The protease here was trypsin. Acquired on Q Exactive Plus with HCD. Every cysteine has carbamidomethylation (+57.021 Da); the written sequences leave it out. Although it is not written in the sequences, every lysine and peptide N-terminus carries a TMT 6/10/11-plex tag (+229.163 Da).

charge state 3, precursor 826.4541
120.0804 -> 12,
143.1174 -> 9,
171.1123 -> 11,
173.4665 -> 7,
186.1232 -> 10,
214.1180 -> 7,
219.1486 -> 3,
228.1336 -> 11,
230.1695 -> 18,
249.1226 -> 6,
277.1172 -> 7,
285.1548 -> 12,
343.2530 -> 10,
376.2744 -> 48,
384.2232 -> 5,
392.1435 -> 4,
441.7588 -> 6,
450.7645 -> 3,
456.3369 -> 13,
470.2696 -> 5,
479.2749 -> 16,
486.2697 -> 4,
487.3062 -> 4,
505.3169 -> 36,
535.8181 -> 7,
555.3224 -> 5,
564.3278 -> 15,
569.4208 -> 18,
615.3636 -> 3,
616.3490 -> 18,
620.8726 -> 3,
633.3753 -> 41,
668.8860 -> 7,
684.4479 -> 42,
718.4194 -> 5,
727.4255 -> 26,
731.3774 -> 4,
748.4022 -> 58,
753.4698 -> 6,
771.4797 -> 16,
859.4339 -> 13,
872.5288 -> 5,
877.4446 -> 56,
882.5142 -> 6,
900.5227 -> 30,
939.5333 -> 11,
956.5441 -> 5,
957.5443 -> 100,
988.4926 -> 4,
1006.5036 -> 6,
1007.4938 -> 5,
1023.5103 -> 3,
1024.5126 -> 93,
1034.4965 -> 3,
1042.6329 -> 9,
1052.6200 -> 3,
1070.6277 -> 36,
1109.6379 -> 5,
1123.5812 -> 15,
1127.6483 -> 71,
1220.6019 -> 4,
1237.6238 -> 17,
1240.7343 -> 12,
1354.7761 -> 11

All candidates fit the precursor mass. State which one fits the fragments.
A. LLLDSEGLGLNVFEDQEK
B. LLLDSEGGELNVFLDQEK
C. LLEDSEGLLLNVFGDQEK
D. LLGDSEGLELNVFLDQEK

Pick A, LLLDSEGLGLNVFEDQEK.

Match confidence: 99%
Matched peaks: 120.0804 -> imm(F), 143.1174 -> int. GL-CO, 171.1123 -> int. GL, 186.1232 -> int. NV-CO, 214.1180 -> int. NV, 228.1336 -> int. LN, 230.1695 -> tag ion, 249.1226 -> int. FE-CO, 277.1172 -> int. FE, 285.1548 -> int. GLN, 343.2530 -> b(1), 376.2744 -> y(1), 384.2232 -> int. GLNV, 392.1435 -> int. FED, 456.3369 -> b(2), 487.3062 -> y(2)-H2O, 505.3169 -> y(2), 569.4208 -> b(3), 615.3636 -> y(3)-H2O, 616.3490 -> y(3)-NH3, 633.3753 -> y(3), 684.4479 -> b(4), 731.3774 -> y(4)-NH3, 748.4022 -> y(4), 753.4698 -> b(5)-H2O, 771.4797 -> b(5), 859.4339 -> y(5)-H2O, 872.5288 -> a(6), 877.4446 -> y(5), 882.5142 -> b(6)-H2O, 900.5227 -> b(6), 939.5333 -> b(7)-H2O, 957.5443 -> b(7), 1006.5036 -> y(6)-H2O, 1007.4938 -> y(6)-NH3, 1024.5126 -> y(6), 1042.6329 -> a(8), 1052.6200 -> b(8)-H2O, 1070.6277 -> b(8), 1109.6379 -> b(9)-H2O, 1123.5812 -> y(7), 1127.6483 -> b(9), 1220.6019 -> y(8)-NH3, 1237.6238 -> y(8), 1240.7343 -> b(10), 1354.7761 -> b(11)